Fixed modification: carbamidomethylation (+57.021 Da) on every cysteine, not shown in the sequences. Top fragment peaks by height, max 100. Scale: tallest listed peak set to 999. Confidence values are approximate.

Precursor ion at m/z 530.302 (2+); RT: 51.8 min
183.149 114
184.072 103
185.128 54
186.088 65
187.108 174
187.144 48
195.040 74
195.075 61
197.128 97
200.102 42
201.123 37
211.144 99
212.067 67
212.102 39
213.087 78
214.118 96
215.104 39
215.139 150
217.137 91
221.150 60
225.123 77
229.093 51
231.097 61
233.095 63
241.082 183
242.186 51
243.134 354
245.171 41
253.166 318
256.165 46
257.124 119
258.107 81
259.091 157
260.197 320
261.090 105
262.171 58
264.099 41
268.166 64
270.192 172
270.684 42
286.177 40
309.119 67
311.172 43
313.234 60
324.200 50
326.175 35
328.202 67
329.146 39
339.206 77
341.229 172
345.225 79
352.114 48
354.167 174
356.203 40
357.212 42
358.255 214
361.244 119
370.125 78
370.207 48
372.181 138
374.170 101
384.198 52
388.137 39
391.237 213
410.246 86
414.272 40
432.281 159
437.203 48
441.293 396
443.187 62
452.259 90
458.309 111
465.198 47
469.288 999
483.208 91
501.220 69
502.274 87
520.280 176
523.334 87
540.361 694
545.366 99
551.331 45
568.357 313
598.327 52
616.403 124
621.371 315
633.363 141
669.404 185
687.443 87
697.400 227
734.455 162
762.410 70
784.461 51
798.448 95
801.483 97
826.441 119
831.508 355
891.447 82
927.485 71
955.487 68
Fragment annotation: 345.225 y3, 458.309 y4, 621.371 y5, 734.455 y6, 831.508 y7, 229.093 b2, 212.067 b2-NH3, 309.119 b3-NH3
Proposed sequence: NNPLYLGLR
How sure: 0.90
Also possible: nothing close
Modified residues: none
Calculated mass: 1058.5873 Da
Backbone bonds with an ion: 5 of 8
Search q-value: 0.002
Protein's organism: Leishmania mexicana
Precursor neutral mass: 1058.589 Da
Likely interfering peptide: LRAQVEEELEMLK, 3+, precursor 529.95. Ions: 260.197 y2, 270.192 b2, 341.229 b3, 391.237 y3, 469.288 b4, 520.280 y4, 568.357 b5, 633.363 y5, 697.400 b6, 762.410 y6, 826.441 b7, 891.447 y7, 955.487 b8

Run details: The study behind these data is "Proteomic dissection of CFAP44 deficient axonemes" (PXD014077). Organism: Leishmania mexicana MHOM/GT/2001/U1103. Recorded for this sample: strain: MHOM/GT/2001/U1103 Cas9 T7; material: flagellar skeletons (axonemes) of promastigotes; genotype: parental (Cas9 T7); extract: detergent- and salt-insoluble flagellar skeleton fraction. Peptides were produced with trypsin as the protease. The measurements used Q Exactive as the mass spectrometer and HCD for fragmentation.